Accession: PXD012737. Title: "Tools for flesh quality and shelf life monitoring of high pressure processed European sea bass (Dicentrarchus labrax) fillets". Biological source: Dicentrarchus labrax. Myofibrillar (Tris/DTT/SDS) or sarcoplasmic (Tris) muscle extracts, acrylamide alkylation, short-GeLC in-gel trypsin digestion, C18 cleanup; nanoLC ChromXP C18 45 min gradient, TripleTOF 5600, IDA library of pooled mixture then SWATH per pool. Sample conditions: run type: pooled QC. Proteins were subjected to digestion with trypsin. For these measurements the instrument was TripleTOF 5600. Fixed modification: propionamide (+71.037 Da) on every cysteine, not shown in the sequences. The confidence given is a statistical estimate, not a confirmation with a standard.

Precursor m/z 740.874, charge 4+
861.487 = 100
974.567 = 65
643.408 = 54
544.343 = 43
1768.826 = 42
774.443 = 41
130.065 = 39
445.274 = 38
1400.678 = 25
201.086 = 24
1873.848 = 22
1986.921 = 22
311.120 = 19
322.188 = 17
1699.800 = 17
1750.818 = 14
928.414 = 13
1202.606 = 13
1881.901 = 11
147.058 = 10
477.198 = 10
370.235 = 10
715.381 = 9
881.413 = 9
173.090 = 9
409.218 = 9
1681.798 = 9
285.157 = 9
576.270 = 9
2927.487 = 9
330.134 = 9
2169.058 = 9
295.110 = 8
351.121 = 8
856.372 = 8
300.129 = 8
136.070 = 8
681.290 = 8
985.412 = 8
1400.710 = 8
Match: IAHSITAQDHQPTPDSCILSMVVGQLK
Estimated confidence: high
Elemental formula: C127H210N36O41S2; Monoisotopic mass: 2959.4896 Da; Protein: Nuclear transport factor 2 (nutf2, A0A8C4DJH8); Precursor neutral mass: 2959.467 Da; Order not fixed by the main ion series: I1-H3, I5-Q11, P12-T13, P14-S16, G24-K27
Explained peaks: 173.090 = int TA | 322.188 = b(3) | 409.218 = b(4) | 445.274 = y(4) | 544.343 = y(5) | 643.408 = y(6) | 774.443 = y(7) | 861.487 = y(8) | 928.414 = b(17)-H2O²⁺ | 974.567 = y(9) | 1202.606 = b(11) | 1400.678 = b(13) | 1681.798 = b(16)-H2O | 1699.800 = b(16) | 1873.848 = b(17) | 1986.921 = b(18) | 2169.058 = b(20)-H2O